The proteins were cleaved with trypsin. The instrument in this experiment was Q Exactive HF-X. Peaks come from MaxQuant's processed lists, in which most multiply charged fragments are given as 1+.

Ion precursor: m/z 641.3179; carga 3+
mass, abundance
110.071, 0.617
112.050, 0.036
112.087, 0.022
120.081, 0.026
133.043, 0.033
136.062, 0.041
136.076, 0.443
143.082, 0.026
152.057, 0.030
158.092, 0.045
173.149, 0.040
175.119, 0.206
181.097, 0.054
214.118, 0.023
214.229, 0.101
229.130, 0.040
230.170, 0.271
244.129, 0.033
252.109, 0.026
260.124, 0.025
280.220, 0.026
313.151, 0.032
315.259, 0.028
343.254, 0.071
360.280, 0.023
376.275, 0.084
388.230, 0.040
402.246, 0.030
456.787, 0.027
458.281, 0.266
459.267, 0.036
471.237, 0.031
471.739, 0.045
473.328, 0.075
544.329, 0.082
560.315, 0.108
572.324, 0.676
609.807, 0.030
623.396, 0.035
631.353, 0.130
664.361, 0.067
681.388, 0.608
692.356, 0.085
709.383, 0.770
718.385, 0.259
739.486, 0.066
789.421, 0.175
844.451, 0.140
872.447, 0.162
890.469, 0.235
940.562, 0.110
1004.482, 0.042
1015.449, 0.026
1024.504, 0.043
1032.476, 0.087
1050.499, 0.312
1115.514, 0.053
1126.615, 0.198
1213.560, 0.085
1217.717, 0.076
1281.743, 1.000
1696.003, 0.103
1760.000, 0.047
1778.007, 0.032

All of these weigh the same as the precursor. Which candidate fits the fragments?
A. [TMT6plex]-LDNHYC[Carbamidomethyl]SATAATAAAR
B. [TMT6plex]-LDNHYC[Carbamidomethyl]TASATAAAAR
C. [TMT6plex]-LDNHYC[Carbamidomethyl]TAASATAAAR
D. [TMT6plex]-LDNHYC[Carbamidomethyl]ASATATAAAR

[TMT6plex]-LDNHYC[Carbamidomethyl]TASATAAAAR (B). The counts of b and y ions that match are 13 for A, 16 for B, 14 for C and 12 for D.

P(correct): 0.99
Ion assignments: 709.383 b(4), 572.324 b(3), 110.071 immonium H, 681.388 a(4), 136.076 immonium Y, 1050.499 y(11), 230.170 whole tag, 458.281 b(2), 718.385 y(8), 890.469 y(10), 175.119 y(1), 789.421 y(9), 872.447 b(5), 844.451 a(5), 631.353 y(7), 560.315 y(6), 1032.476 b(6), 692.356 b(4)-NH3, 1213.560 y(12), 544.329 a(3), 343.254 b(1), 1115.514 b(7)-H2O, 158.092 y(1)-NH3, 1004.482 a(6), 229.130 y(2)-NH3, 388.230 y(4), 459.267 y(5), 133.043 immonium C(cam), 244.129 internal ATA, 315.259 a(1), 252.109 internal NH, 1015.449 b(6)-NH3, 143.082 internal AA, 260.124 internal TAS, 214.118 internal AAA, 112.087 immonium R-NH3